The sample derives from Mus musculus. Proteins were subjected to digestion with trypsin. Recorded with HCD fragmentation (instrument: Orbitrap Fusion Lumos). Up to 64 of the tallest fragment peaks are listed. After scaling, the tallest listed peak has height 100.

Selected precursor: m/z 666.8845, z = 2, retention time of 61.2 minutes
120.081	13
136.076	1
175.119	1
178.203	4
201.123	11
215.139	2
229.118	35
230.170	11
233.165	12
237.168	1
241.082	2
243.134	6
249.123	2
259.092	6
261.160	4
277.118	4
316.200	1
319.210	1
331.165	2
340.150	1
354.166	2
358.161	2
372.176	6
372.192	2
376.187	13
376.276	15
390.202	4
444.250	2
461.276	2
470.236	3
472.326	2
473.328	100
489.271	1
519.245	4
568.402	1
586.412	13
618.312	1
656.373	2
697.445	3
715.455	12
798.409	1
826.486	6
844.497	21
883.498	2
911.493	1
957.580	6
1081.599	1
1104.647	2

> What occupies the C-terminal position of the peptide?
K = lysine.

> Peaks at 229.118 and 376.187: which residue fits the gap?
Observed 147.069, residue mass 147.068, matched to phenylalanine (F).

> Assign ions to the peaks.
{"120.081": "immonium F", "201.123": "a2", "215.139": "internal IE-CO", "229.118": "b2", "230.170": "cleaved tag", "233.165": "internal FI-CO", "241.082": "internal EE-H2O", "243.134": "internal IE", "249.123": "internal EF-CO", "259.092": "internal EE", "261.160": "internal FI", "277.118": "internal EF", "354.166": "internal IEE-H2O", "372.176": "internal IEE", "372.192": "internal EFI-H2O", "376.187": "b3", "376.276": "y1", "390.202": "internal EFI", "461.276": "a4", "473.328": "y2", "489.271": "b4", "519.245": "internal EFIE", "568.402": "y3-H2O", "586.412": "y3", "618.312": "b5", "697.445": "y4-H2O", "715.455": "y4", "826.486": "y5-H2O", "844.497": "y5", "957.580": "y6", "1104.647": "y7"}

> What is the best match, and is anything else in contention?
VEFIEELPK[TMT6plex]
Probability: 99%

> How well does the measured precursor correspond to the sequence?
From the calculated m/z, 666.8843, an error of +0.4 ppm follows.

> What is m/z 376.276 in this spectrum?
Assignment for m/z 376.276: y1, i.e. the last residue (K), charge 1+.